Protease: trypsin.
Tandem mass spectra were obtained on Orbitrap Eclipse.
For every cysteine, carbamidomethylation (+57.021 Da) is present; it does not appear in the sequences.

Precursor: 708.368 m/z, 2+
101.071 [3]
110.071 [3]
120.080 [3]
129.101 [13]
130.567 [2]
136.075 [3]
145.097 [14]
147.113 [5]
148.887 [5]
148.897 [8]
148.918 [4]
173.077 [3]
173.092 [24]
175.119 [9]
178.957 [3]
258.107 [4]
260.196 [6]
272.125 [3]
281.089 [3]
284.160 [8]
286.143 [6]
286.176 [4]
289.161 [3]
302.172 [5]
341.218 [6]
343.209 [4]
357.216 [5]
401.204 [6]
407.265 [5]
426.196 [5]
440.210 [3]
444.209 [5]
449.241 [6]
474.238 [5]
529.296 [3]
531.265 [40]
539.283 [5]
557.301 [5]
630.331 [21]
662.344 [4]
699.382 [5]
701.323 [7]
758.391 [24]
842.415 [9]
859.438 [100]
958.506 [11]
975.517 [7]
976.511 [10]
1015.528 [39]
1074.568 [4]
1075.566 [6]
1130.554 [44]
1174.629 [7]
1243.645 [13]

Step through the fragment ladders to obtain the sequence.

Neutral precursor mass: 1414.721 Da, from m/z 708.368 at charge 2+.

The y-ion series, read from the C-terminus, with a start of 19.018 (water plus a proton):
y1 175.119: +156.101 = R
y2 289.161: +114.042 = N
y4 474.238: +185.077 = perhaps A + N, or G + Q (order unknown)
y5 531.265: +57.027 = G
y6 630.331: +99.066 = V
y7 758.391: +128.060 = Q
y8 859.438: +101.047 = T
y9 958.506: +99.068 = V
y10 1015.528: +57.022 = G
y11 1130.554: +115.026 = D
y12 1243.645: +113.091 = L/I
Delta (MH+ - last y): 172.08 = perhaps A + T (order unknown)

The b-ion series, read from the N-terminus, with a start of 1.007 (one proton):
b2 173.092: +172.085 = perhaps A + T (order unknown)
b3 286.176: +113.084 = L/I
b4 401.204: +115.028 = D

From these steps alone: [gap 172.085]LDGVTQVG[gap 185.077]NR. Read L as L or I.

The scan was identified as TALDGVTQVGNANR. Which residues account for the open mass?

TA weighs 172.085, for the gap of 172.085.
NA weighs 185.080, for the gap of 185.077.
The whole peptide comes to 1414.716 Da, against 1414.721 measured.

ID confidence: 99%
Ions assigned: y1 = 175.119, y2 = 289.161, y4 = 474.238, y5 = 531.265, y6 = 630.331, y7 = 758.391, y8 = 859.438, y9 = 958.506, y10 = 1015.528, y11 = 1130.554, y12 = 1243.645, b2 = 173.092, b3 = 286.176, b4 = 401.204, y8-NH3 = 842.415, b5-H2O = 440.210, b6-H2O = 539.283, a2 = 145.097, int. DGV = 272.125, imm. Q = 101.071